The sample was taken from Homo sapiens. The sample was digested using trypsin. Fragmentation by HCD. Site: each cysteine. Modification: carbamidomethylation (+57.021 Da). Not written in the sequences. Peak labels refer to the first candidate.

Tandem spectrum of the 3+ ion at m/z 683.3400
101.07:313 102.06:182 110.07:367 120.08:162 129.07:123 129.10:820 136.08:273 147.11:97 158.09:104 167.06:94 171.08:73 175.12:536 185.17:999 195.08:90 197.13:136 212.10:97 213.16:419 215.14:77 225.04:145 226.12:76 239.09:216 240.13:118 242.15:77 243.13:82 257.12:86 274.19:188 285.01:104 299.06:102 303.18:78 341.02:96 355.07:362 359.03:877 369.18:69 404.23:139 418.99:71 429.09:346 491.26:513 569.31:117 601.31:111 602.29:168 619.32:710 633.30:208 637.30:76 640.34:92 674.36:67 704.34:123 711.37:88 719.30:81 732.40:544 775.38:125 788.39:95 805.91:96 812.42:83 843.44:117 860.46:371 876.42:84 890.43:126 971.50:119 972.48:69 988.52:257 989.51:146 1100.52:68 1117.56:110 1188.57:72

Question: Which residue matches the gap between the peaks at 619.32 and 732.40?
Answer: Taking the difference yields 113.08, in agreement with leucine or isoleucine (L/I), residue mass 113.08.

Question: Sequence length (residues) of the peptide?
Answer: It has 17 residues.

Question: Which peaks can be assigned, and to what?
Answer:
imm Q: 101.07
imm E: 102.06
y1-NH3: 158.09
y1: 175.12
a2: 185.17
b2: 213.16
LE-CO internal: 215.14
QL internal: 242.15
LE internal: 243.13
QQ internal: 257.12
y2: 303.18
y3: 404.23
y4: 491.26
y5-H2O: 601.31
y5-NH3: 602.29
y5: 619.32
y6: 732.40
y7-NH3: 843.44
y7: 860.46
y8-NH3: 971.50
y8: 988.52
y9: 1117.56
b10: 1188.57

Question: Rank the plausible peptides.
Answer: VLEEKM[Oxidation]NAEQQLQSTQR
Confidence: 99%

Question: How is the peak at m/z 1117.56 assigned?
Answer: The m/z 1117.56 peak is y9, meaning the last 9 residues (EQQLQSTQR), charge 1+.

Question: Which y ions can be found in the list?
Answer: y1, y2, y3, y4, y5, y6, y7, y8 and y9.